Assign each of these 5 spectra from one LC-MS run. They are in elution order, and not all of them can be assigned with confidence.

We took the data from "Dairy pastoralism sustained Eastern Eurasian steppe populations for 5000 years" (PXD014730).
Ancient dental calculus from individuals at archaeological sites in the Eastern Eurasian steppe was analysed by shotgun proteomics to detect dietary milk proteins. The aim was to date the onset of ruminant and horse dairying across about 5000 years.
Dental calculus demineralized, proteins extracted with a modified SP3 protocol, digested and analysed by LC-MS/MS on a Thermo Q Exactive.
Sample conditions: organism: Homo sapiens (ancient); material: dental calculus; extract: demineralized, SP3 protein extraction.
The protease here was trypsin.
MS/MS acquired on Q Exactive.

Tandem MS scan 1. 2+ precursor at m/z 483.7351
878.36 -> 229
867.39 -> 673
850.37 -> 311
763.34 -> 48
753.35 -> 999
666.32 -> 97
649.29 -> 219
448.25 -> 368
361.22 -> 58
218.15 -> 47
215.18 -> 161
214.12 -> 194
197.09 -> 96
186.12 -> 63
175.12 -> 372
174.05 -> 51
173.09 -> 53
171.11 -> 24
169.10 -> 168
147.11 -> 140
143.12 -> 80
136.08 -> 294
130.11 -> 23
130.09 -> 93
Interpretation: VNSW[+31.9898]SSVR, 90%
Calculated monoisotopic mass: 965.4567 Da
Bonds covered: 6 of 7
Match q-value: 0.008
Ions assigned: 175.12 = y1, 361.22 = y3, 448.25 = y4, 666.32 = y5, 753.35 = y6, 867.39 = y7, 214.12 = b2, 649.29 = y5-NH3, 850.37 = y7-NH3, 197.09 = b2-NH3, 186.12 = a2

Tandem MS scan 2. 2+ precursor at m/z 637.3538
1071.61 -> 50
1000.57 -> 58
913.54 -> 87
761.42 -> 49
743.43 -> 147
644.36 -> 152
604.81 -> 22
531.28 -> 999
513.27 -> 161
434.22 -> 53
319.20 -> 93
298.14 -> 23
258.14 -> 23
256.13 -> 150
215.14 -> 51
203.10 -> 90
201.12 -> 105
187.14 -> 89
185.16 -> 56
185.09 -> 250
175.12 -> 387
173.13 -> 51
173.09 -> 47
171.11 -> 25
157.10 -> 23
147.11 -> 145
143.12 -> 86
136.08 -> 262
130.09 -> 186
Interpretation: TTASGLVIPDTAK, 99%
Calculated monoisotopic mass: 1272.6925 Da
Bonds covered: 9 of 12
Ions assigned: 147.11 = y1, 319.20 = y3, 434.22 = y4, 644.36 = y6, 913.54 = y9, 1000.57 = y10, 1071.61 = y11, 203.10 = b2, 531.28 = b6, 743.43 = b8, 130.09 = y1-NH3, 201.12 = y2-NH3, 185.09 = b2-H2O, 256.13 = b3-H2O, 513.27 = b6-H2O, 143.12 = internal GL-CO, 171.11 = internal GL, 173.09 = internal TA, 258.14 = internal SGL

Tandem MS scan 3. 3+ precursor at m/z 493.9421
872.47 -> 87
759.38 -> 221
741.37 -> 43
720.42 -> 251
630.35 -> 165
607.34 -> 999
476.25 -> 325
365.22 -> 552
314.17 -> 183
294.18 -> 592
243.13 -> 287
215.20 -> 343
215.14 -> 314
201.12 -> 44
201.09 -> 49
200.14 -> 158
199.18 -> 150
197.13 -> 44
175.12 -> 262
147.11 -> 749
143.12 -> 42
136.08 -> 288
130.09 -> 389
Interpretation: AKLTTDELIEAFK selected as M+1, 99%
Calculated monoisotopic mass: 1477.8028 Da
Bonds covered: 7 of 12
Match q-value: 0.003
Ions assigned: 147.11 = y1, 294.18 = y2, 365.22 = y3, 607.34 = y5, 720.42 = y6, 200.14 = b2, 630.35 = b6, 759.38 = b7, 872.47 = b8, 130.09 = y1-NH3, 476.25 = y4-H2O, 741.37 = b7-H2O, 197.13 = internal LT-H2O, 201.09 = internal EA, 215.14 = internal LT, 243.13 = internal EL, 314.17 = internal IEA

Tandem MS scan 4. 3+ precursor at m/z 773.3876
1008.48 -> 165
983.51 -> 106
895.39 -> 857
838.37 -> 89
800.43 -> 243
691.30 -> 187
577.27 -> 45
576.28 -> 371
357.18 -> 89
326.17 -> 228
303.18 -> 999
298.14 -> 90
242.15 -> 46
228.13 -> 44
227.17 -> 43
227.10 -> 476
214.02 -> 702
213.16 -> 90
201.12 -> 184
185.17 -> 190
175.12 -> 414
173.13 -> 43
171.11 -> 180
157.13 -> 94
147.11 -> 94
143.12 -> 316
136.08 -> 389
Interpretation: AVAN[+0.9840]VNDTIAPEIIGYDAADQR selected as M+1, 55%; else AVANVNDTIAPEIIGYDAADQR selected as M+2, 30%; else AVANVN[+0.9840]DTIAPEIIGYDAADQR selected as M+1, 10%
Ions assigned (best match): 175.12 = y1, 303.18 = y2, 838.37 = y7, 895.39 = y8, 1008.48 = y9, 171.11 = b2, 242.15 = b3, 357.18 = b4, 143.12 = a2, 227.10 = internal PE, 227.17 = internal II, 298.14 = internal APE, 136.08 = Y immonium

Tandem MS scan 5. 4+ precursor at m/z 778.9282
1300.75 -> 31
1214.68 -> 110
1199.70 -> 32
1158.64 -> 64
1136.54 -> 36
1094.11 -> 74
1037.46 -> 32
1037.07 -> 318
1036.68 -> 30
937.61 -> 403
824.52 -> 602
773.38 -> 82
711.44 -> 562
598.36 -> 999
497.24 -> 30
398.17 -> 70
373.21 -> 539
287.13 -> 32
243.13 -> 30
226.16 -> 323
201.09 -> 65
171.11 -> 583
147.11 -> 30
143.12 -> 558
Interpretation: VAEGTQVLELPFKGDDITM[+31.9898]VLILPKPEK, 40%
Ions assigned: 147.11 = y1, 373.21 = y3, 598.36 = y5, 711.44 = y6, 824.52 = y7, 937.61 = y8, 1036.68 = y9, 1199.70 = y10, 1300.75 = y11, 1037.07 = y18++, 1214.68 = y21++, 171.11 = b2, 143.12 = a2, 201.09 = internal AE, 226.16 = internal PK, 243.13 = internal LE, 287.13 = internal GTQ